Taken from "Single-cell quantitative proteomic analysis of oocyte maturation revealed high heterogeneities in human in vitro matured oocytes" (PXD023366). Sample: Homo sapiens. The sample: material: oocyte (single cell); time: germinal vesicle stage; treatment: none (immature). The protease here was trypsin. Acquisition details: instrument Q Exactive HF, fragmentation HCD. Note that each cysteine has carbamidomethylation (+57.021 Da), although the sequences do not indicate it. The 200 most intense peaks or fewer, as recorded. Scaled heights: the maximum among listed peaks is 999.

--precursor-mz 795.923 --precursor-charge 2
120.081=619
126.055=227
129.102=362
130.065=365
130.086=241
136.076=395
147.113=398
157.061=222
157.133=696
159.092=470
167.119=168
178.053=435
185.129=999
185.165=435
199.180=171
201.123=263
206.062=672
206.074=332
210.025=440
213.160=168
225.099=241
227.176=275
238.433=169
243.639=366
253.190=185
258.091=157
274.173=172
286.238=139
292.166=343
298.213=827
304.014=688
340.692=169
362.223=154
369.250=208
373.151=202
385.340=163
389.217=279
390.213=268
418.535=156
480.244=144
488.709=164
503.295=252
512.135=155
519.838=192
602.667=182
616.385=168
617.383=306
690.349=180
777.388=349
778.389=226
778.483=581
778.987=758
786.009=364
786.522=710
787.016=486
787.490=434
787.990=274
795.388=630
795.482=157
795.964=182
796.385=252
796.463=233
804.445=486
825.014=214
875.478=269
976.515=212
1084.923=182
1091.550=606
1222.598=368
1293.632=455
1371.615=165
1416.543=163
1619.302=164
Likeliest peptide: AIIAMDTAGMILGWK
Posterior probability: 99%
Modifications: none
Elemental formula: C72H119N17O19S2
Matched intensity: 30%
Protein match: Presenilin-associated rhomboid-like protein, mitochondrial (PARL, Q9H300)
Precursor neutral mass: 1589.831 Da
Interpreted peaks:
129.102,y1-H2O+
130.086,y1-NH3+
147.113,y1+
157.133,a2+
159.092,imm. W
167.119,b2-H2O+
185.129,b2+
298.213,b3+
369.250,b4+
390.213,y3+
503.295,y4+
616.385,y5+
804.445,y7+
875.478,y8+
1091.550,y10+
1222.598,y11+
1293.632,y12+